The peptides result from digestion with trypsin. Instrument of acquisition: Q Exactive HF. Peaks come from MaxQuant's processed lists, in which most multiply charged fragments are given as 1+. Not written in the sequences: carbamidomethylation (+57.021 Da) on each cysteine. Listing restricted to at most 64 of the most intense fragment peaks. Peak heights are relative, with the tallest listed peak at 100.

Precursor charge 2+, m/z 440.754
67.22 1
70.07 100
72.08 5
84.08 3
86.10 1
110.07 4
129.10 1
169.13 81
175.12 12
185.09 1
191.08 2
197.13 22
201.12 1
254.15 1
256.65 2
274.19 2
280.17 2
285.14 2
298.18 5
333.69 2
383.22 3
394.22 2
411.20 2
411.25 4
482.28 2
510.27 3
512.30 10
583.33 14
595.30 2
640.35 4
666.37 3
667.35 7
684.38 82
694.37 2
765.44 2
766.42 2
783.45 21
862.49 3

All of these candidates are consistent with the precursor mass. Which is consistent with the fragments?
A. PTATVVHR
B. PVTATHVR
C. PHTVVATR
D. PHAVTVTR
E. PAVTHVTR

Candidate B, PVTATHVR. Tally of matched b and y ions: 3 for A, 10 for B, 2 for C, 2 for D and 4 for E.

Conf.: 0.99
Peak labels: 70.07 immonium P; 72.08 immonium V; 110.07 immonium H; 169.13 a2; 175.12 y1; 197.13 b2; 201.12 internal VT; 256.65 y4++; 274.19 y2; 280.17 b3-H2O; 298.18 b3; 333.69 y6-H2O++; 394.22 y3-NH3; 411.20 internal TATH; 411.25 y3; 512.30 y4; 583.33 y5; 666.37 y6-H2O; 667.35 y6-NH3; 684.38 y6; 765.44 y7-H2O; 766.42 y7-NH3; 783.45 y7